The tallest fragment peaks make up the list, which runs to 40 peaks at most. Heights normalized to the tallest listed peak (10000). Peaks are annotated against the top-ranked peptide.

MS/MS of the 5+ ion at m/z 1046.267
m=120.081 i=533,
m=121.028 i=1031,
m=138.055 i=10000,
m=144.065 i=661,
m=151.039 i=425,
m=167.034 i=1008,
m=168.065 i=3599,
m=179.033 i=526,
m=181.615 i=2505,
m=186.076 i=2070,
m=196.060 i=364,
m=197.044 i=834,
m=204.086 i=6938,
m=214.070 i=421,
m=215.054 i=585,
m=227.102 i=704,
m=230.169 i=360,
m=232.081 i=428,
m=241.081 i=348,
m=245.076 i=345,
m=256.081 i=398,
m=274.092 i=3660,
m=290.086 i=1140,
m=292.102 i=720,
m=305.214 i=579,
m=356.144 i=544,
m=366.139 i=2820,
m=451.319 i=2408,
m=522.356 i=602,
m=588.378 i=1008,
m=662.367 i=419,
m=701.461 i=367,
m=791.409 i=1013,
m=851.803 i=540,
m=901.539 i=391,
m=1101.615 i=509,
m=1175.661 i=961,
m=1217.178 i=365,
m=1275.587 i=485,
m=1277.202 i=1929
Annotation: y_1 = 451.319, y_2 = 588.378, y_3 = 701.461, y_5 = 901.539, y_7 = 1101.615, HexNAc fragment oxonium = 138.055, HexNAc fragment oxonium = 144.065, HexNAc-2H2O oxonium = 168.065, HexNAc-H2O oxonium = 186.076, HexNAc oxonium = 204.086, NeuAc-H2O oxonium = 274.092, NeuGc-H2O oxonium = 290.086, NeuAc oxonium = 292.102, HexHexNAc oxonium = 366.139, Y1 3+ = 851.803, Y0 2+ = 1175.661, Y1 2+ = 1277.202, F immonium = 120.081, cleaved tag = 305.214
Assignment: (tmtpro)-GLGFN(HexNAc5Hex6NeuAc2NeuGc1)LTELAEAEIHK(tmtpro)
Assignment confidence: 0.90
Mods: a TMTpro tag on the N-terminus, an N-glycan of composition HexNAc5Hex6NeuAc2NeuGc1 on N5 and a TMTpro tag on K16
Monoisotopic mass: 5226.3139 Da
Matched intensity: 75%
Cleavages seen: 5 of 15
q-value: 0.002

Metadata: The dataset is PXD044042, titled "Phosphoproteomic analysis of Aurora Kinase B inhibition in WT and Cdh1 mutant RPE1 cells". Sample origin: Homo sapiens. Urea lysis, reduction/alkylation, LysC/trypsin digestion, TMT16 labelling, pooling, Fe-NTA phosphopeptide enrichment, StageTip desalting; hrMS2 on Orbitrap Eclipse (flow-through fractionated by basic reverse phase for RTS-SPS-MS3). Sample conditions: strain: RPE1; material: cells; tmt mix: wild type and Cdh1 mutant, barasertib and untreated. The proteins had been digested by trypsin. Which instrument and fragmentation? Orbitrap Eclipse and HCD.